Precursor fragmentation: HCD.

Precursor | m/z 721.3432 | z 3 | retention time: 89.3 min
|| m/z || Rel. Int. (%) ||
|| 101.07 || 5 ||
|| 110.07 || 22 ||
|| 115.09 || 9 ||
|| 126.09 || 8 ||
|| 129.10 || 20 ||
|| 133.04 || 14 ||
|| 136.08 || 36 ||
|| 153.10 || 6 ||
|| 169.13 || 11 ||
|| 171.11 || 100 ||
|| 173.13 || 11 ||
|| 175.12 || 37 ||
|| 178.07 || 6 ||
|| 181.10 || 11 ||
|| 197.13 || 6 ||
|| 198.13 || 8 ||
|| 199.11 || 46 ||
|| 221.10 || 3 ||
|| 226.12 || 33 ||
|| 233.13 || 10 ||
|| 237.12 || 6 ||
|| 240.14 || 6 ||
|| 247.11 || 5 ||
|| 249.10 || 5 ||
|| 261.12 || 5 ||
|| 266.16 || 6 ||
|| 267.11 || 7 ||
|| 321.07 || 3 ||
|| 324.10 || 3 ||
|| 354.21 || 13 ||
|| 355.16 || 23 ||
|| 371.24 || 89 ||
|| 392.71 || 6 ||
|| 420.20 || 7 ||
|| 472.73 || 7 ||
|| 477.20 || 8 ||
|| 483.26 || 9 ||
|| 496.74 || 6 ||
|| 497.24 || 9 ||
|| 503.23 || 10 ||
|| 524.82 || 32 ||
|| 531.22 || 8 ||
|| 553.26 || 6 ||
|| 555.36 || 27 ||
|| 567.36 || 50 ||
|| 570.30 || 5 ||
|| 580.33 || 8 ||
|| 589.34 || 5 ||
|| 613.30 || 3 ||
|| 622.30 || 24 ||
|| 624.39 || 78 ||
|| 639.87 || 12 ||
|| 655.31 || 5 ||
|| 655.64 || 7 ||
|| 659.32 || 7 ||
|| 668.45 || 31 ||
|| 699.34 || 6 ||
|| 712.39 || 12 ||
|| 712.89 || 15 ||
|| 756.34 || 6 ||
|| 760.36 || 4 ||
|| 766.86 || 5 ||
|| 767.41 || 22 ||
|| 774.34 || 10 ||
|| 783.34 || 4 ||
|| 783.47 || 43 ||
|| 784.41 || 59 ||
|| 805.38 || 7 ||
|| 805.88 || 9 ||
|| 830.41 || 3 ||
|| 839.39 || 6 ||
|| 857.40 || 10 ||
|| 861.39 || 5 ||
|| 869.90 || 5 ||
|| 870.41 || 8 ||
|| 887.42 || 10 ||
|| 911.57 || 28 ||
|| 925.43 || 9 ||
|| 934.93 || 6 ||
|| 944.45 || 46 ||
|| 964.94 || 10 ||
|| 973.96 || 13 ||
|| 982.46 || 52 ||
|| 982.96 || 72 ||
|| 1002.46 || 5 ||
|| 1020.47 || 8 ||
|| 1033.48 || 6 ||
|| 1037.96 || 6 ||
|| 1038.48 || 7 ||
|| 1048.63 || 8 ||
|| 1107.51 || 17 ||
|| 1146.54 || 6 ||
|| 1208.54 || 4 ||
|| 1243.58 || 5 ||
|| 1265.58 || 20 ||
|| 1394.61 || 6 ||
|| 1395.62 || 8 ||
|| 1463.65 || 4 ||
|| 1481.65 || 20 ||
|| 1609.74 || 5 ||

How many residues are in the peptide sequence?
Its length is 19 residues.

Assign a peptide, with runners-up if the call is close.
PTPQEKSEGTYC(cam)C(cam)GPVPVR, probability 99%

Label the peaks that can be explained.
[(175.12, "y1"), (371.24, "y3"), (567.36, "y5"), (624.39, "y6"), (784.41, "y7"), (392.71, "y7^2"), (944.45, "y8"), (472.73, "y8^2"), (1107.51, "y9"), (1265.58, "y11"), (1394.61, "y12"), (1481.65, "y13"), (1609.74, "y14"), (805.38, "y14^2"), (869.90, "y15^2"), (982.46, "y17^2"), (655.31, "y17^3"), (199.11, "b2"), (553.26, "b5"), (354.21, "y3-NH3"), (1463.65, "y13-H2O"), (861.39, "y15-NH3^2"), (925.43, "y16-NH3^2"), (181.10, "b2-H2O"), (1038.48, "b10-NH3"), (171.11, "a2"), (169.13, "internal PV-CO"), (197.13, "internal PV"), (198.13, "internal PQ-CO"), (226.12, "internal PQ"), (321.07, "internal C(cam)C(cam)"), (324.10, "internal YC(cam)"), (355.16, "internal PQE"), (483.26, "internal PQEK"), (699.34, "internal PQEKSE"), (101.07, "imm(Q)"), (133.04, "imm(C(cam))"), (136.08, "imm(Y)"), (655.64, "y17^3 13C"), (805.88, "y14^2 13C"), (982.96, "y17^2 13C"), (1395.62, "y12 13C")]